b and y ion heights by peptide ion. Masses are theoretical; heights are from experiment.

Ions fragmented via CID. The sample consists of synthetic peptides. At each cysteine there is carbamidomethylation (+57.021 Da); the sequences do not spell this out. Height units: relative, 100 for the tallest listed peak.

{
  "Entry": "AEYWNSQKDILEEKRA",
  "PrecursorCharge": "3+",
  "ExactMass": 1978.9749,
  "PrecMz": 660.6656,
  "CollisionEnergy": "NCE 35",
  "peak_list": {"201.09": [4, "b2+"],"246.16": [2, "y2+"],"252.15": [1, "y4++"],"316.67": [1, "y5++"],"364.15": [5, "b3+"],"373.21": [6, "y6++"],"374.25": [15, "y3+"],"429.76": [22, "y7++"],"487.27": [4, "y8++"],"503.29": [12, "y4+"],"504.23": [7, "b8++"],"550.23": [3, "b4+"],"551.32": [10, "y9++"],"561.75": [12, "b9++"],"615.35": [8, "y10++"],"618.29": [5, "b10++"],"632.34": [32, "y5+"],"664.27": [1, "b5+"],"674.83": [1, "b11++"],"715.88": [58, "y12++"],"739.35": [2, "b12++"],"745.42": [26, "y6+"],"751.30": [1, "b6+"],"808.92": [82, "y13++"],"858.50": [6, "y7+"],"879.36": [1, "b7+"],"890.45": [100, "y14++"],"945.97": [3, "b15++"],"954.98": [2, "y15++"],"973.53": [6, "y8+"],"1007.46": [1, "b8+"],"1101.63": [2, "y9+"],"1122.49": [16, "b9+"],"1229.68": [1, "y10+"],"1235.57": [5, "b10+"],"1316.72": [1, "y11+"],"1348.65": [1, "b11+"],"1430.76": [1, "y12+"],"1477.70": [1, "b12+"],"1606.74": [1, "b13+"]}
}

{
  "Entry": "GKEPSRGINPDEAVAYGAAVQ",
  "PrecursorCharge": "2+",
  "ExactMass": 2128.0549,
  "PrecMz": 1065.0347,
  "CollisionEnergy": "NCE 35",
  "peak_list": {"315.17": [1, "b3+"],"317.18": [1, "y3+"],"388.22": [1, "y4+"],"412.22": [1, "b4+"],"445.24": [1, "y5+"],"499.25": [1, "b5+"],"576.29": [1, "b11++"],"608.30": [2, "y6+"],"655.35": [2, "b6+"],"676.33": [1, "b13++"],"679.34": [2, "y7+"],"712.37": [1, "b7+"],"725.87": [2, "b14++"],"761.39": [5, "b15++"],"778.41": [1, "y8+"],"825.46": [9, "b8+"],"842.92": [13, "b16++"],"849.45": [1, "y9+"],"859.43": [1, "y17++"],"871.43": [7, "b17++"],"906.95": [25, "b18++"],"907.96": [8, "y18++"],"939.50": [17, "b9+"],"942.47": [53, "b19++"],"972.48": [1, "y19++"],"978.49": [8, "y10+"],"992.00": [100, "b20++"],"1036.52": [3, "y20++"],"1036.55": [3, "b10+"],"1093.52": [1, "y11+"],"1151.58": [16, "b11+"],"1190.57": [4, "y12+"],"1280.62": [8, "b12+"],"1304.61": [1, "y13+"],"1351.66": [7, "b13+"],"1417.70": [1, "y14+"],"1450.73": [22, "b14+"],"1474.72": [1, "y15+"],"1521.77": [16, "b15+"],"1630.82": [1, "y16+"],"1684.83": [10, "b16+"],"1717.85": [1, "y17+"],"1741.85": [1, "b17+"],"1812.89": [1, "b18+"],"1814.90": [2, "y18+"],"1883.92": [1, "b19+"],"1943.95": [1, "y19+"],"1982.99": [1, "b20+"]}
}

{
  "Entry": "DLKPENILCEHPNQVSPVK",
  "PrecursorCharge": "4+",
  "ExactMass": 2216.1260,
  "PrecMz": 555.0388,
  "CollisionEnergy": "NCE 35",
  "peak_list": {"179.11": [1, "b3++"],"229.12": [3, "b2+"],"246.18": [1, "y2+"],"265.17": [1, "y5++"],"292.16": [1, "b5++"],"329.20": [1, "y6++"],"335.85": [1, "y9+++"],"343.23": [1, "y3+"],"349.18": [3, "b6++"],"357.21": [1, "b3+"],"386.22": [1, "y7++"],"405.72": [16, "b7++"],"430.27": [2, "y4+"],"432.21": [5, "y11+++"],"434.75": [2, "y8++"],"450.56": [1, "b11+++"],"454.27": [2, "b4+"],"462.26": [13, "b8++"],"469.91": [24, "y12+++"],"482.91": [1, "b12+++"],"503.28": [2, "y9++"],"507.60": [4, "y13+++"],"529.33": [2, "y5+"],"542.28": [1, "b9++"],"545.62": [10, "y14+++"],"563.61": [1, "b14+++"],"567.80": [5, "y10++"],"583.31": [2, "b5+"],"596.63": [1, "b15+++"],"606.80": [1, "b10++"],"620.98": [3, "y16+++"],"625.64": [1, "b16+++"],"647.81": [67, "y11++"],"657.39": [1, "y6+"],"657.99": [2, "b17+++"],"663.68": [25, "y17+++"],"675.33": [1, "b11++"],"697.35": [24, "b6+"],"701.37": [2, "y18+++"],"704.36": [100, "y12++"],"723.86": [1, "b12++"],"760.90": [5, "y13++"],"771.44": [1, "y7+"],"780.88": [1, "b13++"],"810.44": [14, "b7+"],"844.91": [1, "b14++"],"868.49": [1, "y8+"],"882.44": [1, "y15++"],"894.44": [1, "b15++"],"923.52": [1, "b8+"],"1005.55": [1, "y9+"],"1083.55": [1, "b9+"],"1134.59": [1, "y10+"]}
}

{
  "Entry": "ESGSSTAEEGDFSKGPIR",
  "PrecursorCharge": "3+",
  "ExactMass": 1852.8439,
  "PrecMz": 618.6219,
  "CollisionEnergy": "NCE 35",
  "peak_list": {"175.12": [1, "y1+"],"193.13": [1, "y3++"],"217.08": [1, "b2+"],"221.64": [1, "y4++"],"274.10": [1, "b3+"],"285.69": [1, "y5++"],"288.20": [1, "y2+"],"329.21": [2, "y6++"],"361.14": [1, "b4+"],"385.26": [2, "y3+"],"402.74": [6, "y7++"],"442.28": [8, "y4+"],"448.17": [1, "b5+"],"460.25": [4, "y8++"],"488.76": [17, "y9++"],"549.22": [1, "b6+"],"553.29": [40, "y10++"],"570.37": [2, "y5+"],"653.33": [100, "y12++"],"657.40": [2, "y6+"],"703.85": [87, "y13++"],"735.30": [1, "b15++"],"747.37": [82, "y14++"],"783.83": [1, "b16++"],"790.88": [7, "y15++"],"804.47": [2, "y7+"],"819.39": [22, "y16++"],"840.37": [1, "b17++"],"862.91": [2, "y17++"],"878.34": [1, "b9+"],"919.50": [1, "y8+"],"935.36": [1, "b10+"],"976.52": [1, "y9+"],"1050.39": [1, "b11+"],"1105.56": [1, "y10+"],"1197.45": [1, "b12+"],"1284.49": [1, "b13+"],"1493.72": [1, "y14+"]}
}

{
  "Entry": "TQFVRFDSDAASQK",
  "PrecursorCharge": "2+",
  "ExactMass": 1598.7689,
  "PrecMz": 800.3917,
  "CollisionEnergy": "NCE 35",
  "peak_list": {"230.11": [3, "b2+"],"275.17": [4, "y2+"],"353.67": [1, "y7++"],"362.20": [15, "y3+"],"377.18": [4, "b3+"],"433.24": [6, "y4+"],"476.25": [1, "b4+"],"504.28": [48, "y5+"],"548.76": [3, "b9++"],"562.77": [1, "y10++"],"584.28": [7, "b10++"],"612.30": [3, "y11++"],"619.30": [5, "y6+"],"619.79": [5, "b11++"],"632.35": [10, "b5+"],"663.31": [6, "b12++"],"685.84": [15, "y12++"],"706.34": [35, "y7+"],"727.34": [9, "b13++"],"749.87": [4, "y13++"],"821.36": [4, "y8+"],"894.45": [54, "b7+"],"968.43": [7, "y9+"],"981.48": [5, "b8+"],"1096.51": [100, "b9+"],"1124.53": [5, "y10+"],"1167.54": [17, "b10+"],"1223.60": [2, "y11+"],"1238.58": [46, "b11+"],"1325.61": [20, "b12+"],"1370.67": [3, "y12+"],"1453.67": [20, "b13+"]}
}

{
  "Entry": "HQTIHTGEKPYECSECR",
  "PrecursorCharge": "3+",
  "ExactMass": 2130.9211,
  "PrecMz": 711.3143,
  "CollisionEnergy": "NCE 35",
  "peak_list": {"266.12": [10, "b2+"],"276.12": [2, "y4++"],"309.16": [1, "b5++"],"335.15": [8, "y2+"],"356.13": [1, "y5++"],"367.17": [4, "b3+"],"388.20": [2, "b7++"],"420.65": [1, "y6++"],"452.72": [8, "b8++"],"464.19": [4, "y3+"],"480.26": [5, "b4+"],"502.18": [1, "y7++"],"516.76": [34, "b9++"],"550.71": [34, "y8++"],"551.22": [34, "y4+"],"565.29": [9, "b10++"],"614.76": [11, "y9++"],"617.32": [10, "b5+"],"646.82": [3, "b11++"],"679.28": [26, "y10++"],"711.25": [1, "y5+"],"711.34": [1, "b12++"],"758.31": [12, "y12++"],"775.38": [4, "b7+"],"791.36": [2, "b13++"],"826.84": [15, "y13++"],"834.88": [4, "b14++"],"840.30": [13, "y6+"],"883.39": [16, "y14++"],"899.40": [13, "b15++"],"904.43": [11, "b8+"],"933.91": [100, "y15++"],"979.41": [4, "b16++"],"997.94": [28, "y16++"],"1003.36": [8, "y7+"],"1032.52": [7, "b9+"],"1100.41": [70, "y8+"],"1129.57": [1, "b10+"],"1228.51": [3, "y9+"],"1292.64": [1, "b11+"],"1357.55": [1, "y10+"],"1414.57": [2, "y11+"],"1515.62": [1, "y12+"]}
}